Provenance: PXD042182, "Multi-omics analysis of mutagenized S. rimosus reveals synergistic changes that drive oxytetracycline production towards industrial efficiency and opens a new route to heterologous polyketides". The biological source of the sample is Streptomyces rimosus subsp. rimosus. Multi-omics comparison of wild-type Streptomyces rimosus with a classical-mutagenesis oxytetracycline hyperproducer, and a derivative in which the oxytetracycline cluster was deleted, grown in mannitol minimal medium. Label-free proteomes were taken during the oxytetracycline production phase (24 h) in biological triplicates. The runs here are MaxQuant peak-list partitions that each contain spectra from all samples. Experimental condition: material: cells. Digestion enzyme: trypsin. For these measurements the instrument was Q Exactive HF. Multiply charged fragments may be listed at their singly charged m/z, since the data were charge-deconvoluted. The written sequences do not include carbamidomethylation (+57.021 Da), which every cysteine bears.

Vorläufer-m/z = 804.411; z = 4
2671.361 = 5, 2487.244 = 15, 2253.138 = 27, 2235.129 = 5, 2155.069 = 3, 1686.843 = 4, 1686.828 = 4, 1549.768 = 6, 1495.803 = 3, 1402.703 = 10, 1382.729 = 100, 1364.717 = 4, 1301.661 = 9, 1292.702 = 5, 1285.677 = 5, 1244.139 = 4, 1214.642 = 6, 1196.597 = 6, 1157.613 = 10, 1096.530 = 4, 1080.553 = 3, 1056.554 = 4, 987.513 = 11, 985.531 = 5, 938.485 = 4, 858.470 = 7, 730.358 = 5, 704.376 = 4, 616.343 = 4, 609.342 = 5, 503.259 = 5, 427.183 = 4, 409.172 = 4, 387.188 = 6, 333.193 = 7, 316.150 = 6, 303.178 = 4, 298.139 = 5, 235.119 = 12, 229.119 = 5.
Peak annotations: y2 +WK (333.19), y4 +YL (609.34), y8 (1056.55), y9 +T (1157.61), y12 +TGS (1402.70), y13 +F (1549.77), y14 +H (1686.83), y20 (2253.14), y22 +PH (2487.24), y22^2 (1244.14), y24 +AL (2671.36), b2 +EV (229.12), b3 +S (316.15), b12 (1301.66), y20-H2O (2235.13), b3-H2O (298.14), b4-H2O (427.18), internal SEVA (387.19)
Proposed peptides:
- EVSEVALPHPELAGVHFTGSTATFQYLWK [very strong, 99%]
Monoisotopic mass: 3213.6135 Da
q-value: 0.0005
Observed mass: 3213.615 Da
Order not shown by the fragments: E1-V2, E4-V5, A6-L7, P8-H9, P10-L12, A13-V15, T18-S20, A22-Q25, Y26-L27, W28-K29